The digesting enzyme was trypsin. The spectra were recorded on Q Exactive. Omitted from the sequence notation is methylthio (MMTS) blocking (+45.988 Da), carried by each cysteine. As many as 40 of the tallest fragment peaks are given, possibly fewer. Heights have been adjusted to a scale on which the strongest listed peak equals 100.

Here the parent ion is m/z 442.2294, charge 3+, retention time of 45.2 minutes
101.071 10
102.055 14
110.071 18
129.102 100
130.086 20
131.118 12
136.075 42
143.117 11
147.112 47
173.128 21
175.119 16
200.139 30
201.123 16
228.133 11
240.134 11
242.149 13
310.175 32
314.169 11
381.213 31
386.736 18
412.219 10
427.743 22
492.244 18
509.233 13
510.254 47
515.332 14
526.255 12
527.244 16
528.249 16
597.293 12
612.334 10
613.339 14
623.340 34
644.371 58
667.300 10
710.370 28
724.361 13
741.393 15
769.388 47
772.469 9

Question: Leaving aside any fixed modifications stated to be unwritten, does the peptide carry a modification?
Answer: Modifications to report: none.

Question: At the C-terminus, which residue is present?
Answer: Lysine, written K.

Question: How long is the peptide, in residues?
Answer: Peptide length = 12 residues.

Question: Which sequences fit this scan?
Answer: {"EKATNASLEAYK": "99%"}

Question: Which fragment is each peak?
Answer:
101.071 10 ?
102.055 14 a1
110.071 18 ?
129.102 100 y1-H2O
130.086 20 y1-NH3
131.118 12 ?
136.075 42 immonium Y
143.117 11 ?
147.112 47 y1
173.128 21 internal SL-CO
175.119 16 ?
200.139 30 internal KA
201.123 16 internal SL
228.133 11 ?
240.134 11 b2-H2O
242.149 13 ?
310.175 32 y2
314.169 11 internal LEA
381.213 31 y3
386.736 18 ?
412.219 10 b4-H2O
427.743 22 ?
492.244 18 y4-H2O
509.233 13 ?
510.254 47 y4
515.332 14 ?
526.255 12 b5-H2O
527.244 16 b5-NH3
528.249 16 ?
597.293 12 b6-H2O
612.334 10 ?
613.339 14 ?
623.340 34 y5
644.371 58 ?
667.300 10 ?
710.370 28 y6
724.361 13 ?
741.393 15 ?
769.388 47 ?
772.469 9 ?

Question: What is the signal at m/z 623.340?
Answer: The peak at m/z 623.340 is assigned to y5, which represents the last 5 residues (LEAYK), charge 1+.

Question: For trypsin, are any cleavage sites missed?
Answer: It contains 1, located after K2.

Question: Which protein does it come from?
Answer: Protein BMH1 (BMH1, P29311), residues 144 to 155.

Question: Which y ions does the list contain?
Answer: y1, y2, y3, y4, y5 and y6.